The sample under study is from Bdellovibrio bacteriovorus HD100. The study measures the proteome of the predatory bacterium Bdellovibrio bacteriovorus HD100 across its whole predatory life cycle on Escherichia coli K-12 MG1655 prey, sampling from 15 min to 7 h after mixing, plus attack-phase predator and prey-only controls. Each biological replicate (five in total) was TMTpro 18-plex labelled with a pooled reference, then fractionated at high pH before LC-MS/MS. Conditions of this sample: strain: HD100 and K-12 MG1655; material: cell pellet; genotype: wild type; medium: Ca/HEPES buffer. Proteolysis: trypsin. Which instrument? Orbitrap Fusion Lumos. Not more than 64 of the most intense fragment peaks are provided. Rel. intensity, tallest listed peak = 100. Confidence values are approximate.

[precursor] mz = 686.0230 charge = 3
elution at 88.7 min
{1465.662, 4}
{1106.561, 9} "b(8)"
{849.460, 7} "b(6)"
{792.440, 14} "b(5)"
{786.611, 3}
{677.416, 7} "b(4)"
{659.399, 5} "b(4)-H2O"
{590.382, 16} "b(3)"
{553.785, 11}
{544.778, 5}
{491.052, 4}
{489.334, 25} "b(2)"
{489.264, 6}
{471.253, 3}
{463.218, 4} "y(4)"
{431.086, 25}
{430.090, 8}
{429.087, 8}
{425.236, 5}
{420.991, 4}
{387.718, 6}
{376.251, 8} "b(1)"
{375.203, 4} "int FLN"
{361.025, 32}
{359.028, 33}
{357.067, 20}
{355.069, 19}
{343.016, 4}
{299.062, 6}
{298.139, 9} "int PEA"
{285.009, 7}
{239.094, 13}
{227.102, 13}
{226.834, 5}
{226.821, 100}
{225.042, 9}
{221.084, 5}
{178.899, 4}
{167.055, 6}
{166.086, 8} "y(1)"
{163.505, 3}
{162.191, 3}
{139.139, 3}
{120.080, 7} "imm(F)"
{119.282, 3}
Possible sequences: {"(tmtpro)-AITSDGQEIFLNPEAF": "firm, 99%"}
PTMs: a TMTpro tag on the N-terminus
Monoisotopic mass: 2055.0485 Da
Precursor mass error: -0.7 ppm
Matched intensity: 25%
Backbone bonds with an ion: 9 of 15
From protein: Uncharacterized protein (Bd2039, Q6MLH2)
Location: 163-178